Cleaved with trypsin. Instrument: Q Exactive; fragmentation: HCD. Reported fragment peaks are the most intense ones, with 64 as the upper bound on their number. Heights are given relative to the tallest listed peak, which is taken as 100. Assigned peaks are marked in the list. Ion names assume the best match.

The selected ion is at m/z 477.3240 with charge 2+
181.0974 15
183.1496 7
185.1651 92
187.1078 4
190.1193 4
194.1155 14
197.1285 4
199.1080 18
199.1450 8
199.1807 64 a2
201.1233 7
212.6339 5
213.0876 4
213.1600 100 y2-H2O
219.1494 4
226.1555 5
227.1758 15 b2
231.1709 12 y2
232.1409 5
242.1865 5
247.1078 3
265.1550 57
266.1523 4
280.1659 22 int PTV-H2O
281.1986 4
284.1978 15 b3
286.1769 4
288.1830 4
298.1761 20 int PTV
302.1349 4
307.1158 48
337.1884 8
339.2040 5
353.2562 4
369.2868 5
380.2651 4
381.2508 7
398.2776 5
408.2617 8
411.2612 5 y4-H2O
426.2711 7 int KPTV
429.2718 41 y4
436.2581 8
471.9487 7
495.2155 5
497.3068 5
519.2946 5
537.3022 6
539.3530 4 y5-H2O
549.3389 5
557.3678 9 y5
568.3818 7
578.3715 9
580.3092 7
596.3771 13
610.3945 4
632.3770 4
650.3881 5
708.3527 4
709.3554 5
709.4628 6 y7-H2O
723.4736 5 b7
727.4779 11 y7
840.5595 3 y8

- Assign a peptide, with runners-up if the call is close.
  ILGLKPTVI (firm)